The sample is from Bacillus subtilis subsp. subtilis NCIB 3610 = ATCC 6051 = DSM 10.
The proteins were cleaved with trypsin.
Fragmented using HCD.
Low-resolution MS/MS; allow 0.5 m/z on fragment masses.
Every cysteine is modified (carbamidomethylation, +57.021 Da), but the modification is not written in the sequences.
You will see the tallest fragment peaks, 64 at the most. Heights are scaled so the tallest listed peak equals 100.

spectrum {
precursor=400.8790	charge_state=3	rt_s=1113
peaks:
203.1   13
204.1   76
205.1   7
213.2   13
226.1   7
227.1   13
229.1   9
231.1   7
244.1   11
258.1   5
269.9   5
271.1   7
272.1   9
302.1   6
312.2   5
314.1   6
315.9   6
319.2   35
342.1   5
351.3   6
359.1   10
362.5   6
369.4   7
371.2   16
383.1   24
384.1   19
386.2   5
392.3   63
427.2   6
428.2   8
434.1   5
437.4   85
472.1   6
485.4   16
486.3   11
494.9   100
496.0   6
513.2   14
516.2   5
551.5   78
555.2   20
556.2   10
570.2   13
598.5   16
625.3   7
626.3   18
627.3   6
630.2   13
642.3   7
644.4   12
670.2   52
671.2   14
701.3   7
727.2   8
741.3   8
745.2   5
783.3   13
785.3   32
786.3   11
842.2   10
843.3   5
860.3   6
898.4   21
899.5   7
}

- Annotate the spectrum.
  204.1: y2
213.2: b2
302.1: y3-NH3
315.9: y6^2+
319.2: y3
434.1: y4
437.4: y8^2+
494.9: y9^2+
551.5: y10^2+
630.2: y6

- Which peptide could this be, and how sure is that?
  VLDSRPVDDGK (near certain, 99%)

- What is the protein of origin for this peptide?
  Transcriptional repressor NrdR (nrdR, Q45549), residues 13 to 23.